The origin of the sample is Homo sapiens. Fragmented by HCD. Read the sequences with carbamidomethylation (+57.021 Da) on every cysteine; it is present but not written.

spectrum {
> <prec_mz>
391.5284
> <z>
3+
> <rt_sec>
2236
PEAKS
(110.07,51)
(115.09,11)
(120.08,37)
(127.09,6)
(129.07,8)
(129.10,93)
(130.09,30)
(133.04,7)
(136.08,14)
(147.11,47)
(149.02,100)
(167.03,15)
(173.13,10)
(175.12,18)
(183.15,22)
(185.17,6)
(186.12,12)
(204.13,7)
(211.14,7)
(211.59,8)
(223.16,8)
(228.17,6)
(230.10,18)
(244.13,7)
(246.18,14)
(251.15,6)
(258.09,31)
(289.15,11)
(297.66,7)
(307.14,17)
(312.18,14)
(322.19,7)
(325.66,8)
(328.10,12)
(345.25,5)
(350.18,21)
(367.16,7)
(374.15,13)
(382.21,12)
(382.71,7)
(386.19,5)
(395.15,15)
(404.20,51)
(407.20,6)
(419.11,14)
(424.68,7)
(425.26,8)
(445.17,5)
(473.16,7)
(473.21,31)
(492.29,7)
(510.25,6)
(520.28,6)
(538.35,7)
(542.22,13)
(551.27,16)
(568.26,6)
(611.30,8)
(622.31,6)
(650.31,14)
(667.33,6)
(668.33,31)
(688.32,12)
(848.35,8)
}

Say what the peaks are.
  147.11 y1 +K
  307.14 y2 +C
  404.20 y3 +P
  551.27 y4 +F
  688.32 y5 +H
  848.35 y6 +C
  424.68 y6²⁺
  473.21 y7²⁺ +P
  228.17 b2 +KV
  622.31 b5 +PCH
  129.10 y1-H2O
  130.09 y1-NH3
  386.19 y3-H2O
  211.14 b2-NH3
  395.15 PCH internal
  445.17 CHF internal
  542.22 PCHF internal
  110.07 immonium H
  120.08 immonium F
  133.04 immonium C(cam)

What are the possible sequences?
KVPCHFPCK, 99%

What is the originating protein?
Polymeric immunoglobulin receptor (PIGR, P01833), residues 479 to 487.

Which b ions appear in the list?
b2 and b5.